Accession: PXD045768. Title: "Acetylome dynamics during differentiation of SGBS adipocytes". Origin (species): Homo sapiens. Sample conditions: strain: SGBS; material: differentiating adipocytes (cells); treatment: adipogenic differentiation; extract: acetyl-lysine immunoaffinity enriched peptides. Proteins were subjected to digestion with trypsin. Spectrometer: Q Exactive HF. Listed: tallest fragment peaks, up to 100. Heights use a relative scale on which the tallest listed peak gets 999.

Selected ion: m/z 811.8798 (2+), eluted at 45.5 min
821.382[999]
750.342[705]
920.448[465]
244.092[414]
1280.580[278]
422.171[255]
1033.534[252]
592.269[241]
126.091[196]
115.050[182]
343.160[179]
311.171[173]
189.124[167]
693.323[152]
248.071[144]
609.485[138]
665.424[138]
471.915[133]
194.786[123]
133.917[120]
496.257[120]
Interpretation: GGEVSC[+57.0215]LVAGTK[+42.0106]C[+57.0215]DK (confidence 98%)
PTMs: carbamidomethylation on C6, acetylation on K12 and carbamidomethylation on C13
Chemical formula: C65H111N19O25S2
Calculated mass: 1621.7440 Da
Precursor mass error: +0.6 ppm
Share of listed intensity explained: 80%
Cleavages seen: 10 of 14
Protein: Electron transfer flavoprotein subunit alpha, mitochondrial (ETFA, P13804)
Species: Homo sapiens
Neutral mass: 1621.745 Da
Termini: one end was not made by the enzyme
Labelled peaks:
m/z 115.050: b2
m/z 126.091: K(ac)-NH3 immonium
m/z 244.092: b3
m/z 248.071: internal SC[+57.0215]
m/z 343.160: b4
m/z 422.171: y3
m/z 592.269: y4
m/z 693.323: y5
m/z 750.342: y6
m/z 821.382: y7
m/z 920.448: y8
m/z 1033.534: y9
m/z 1280.580: y11